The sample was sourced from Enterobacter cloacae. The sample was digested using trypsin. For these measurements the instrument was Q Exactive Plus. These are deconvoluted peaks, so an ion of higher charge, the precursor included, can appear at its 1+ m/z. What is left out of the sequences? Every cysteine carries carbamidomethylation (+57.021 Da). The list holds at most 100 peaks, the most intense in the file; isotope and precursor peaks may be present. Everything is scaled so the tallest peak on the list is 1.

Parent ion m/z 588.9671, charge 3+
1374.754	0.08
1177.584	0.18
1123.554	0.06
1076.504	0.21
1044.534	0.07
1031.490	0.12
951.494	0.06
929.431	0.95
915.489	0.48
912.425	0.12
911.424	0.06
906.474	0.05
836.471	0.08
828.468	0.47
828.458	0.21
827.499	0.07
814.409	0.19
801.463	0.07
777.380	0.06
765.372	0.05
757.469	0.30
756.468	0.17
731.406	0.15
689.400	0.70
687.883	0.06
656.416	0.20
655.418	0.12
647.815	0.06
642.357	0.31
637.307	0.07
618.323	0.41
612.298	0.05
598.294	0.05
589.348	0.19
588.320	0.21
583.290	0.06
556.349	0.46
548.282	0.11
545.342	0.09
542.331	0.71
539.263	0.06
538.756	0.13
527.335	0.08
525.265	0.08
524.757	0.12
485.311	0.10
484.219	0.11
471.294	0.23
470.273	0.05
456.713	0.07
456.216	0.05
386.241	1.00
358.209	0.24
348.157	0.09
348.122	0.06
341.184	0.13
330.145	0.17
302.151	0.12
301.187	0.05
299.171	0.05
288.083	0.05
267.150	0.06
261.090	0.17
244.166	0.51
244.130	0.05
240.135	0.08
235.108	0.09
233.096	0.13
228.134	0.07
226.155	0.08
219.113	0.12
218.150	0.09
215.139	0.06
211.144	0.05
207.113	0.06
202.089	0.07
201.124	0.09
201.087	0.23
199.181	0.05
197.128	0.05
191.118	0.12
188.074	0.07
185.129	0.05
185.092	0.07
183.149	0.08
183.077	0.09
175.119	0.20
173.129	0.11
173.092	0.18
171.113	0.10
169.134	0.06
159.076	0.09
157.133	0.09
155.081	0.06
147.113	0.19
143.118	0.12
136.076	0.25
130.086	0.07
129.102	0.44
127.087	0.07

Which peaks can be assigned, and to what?
147.113: y1
244.166: y2
358.209: y3
471.294: y4
542.331: y5
689.400: y6
836.471: y7
951.494: y8
1123.554: y10
527.335: b4
642.357: b5
814.409: b7
929.431: b8
1076.504: b9
538.756: b9(2+)
612.298: b10(2+)
647.815: b11(2+)
129.102: y1-18
130.086: y1-17
226.155: y2-18
341.184: y3-17
524.757: y9-18(2+)
911.424: b8-18
456.216: b8-18(2+)
456.713: b8-17(2+)
583.290: parent-17(3+)
288.083: internal N[Deamidated]GD
299.171: internal AIN
525.265: y9-18(2+) isotope
539.263: b9(2+) isotope

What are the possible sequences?
KRLEN[Deamidated]GDDFFAINPK [very high]

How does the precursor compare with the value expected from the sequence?
Theoretical m/z 588.9687; mass error -2.7 ppm.

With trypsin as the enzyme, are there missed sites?
The number of missed sites is 2: after K1 and R2.

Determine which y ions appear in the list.
y1, y2, y3, y4, y5, y6, y7, y8 and y10.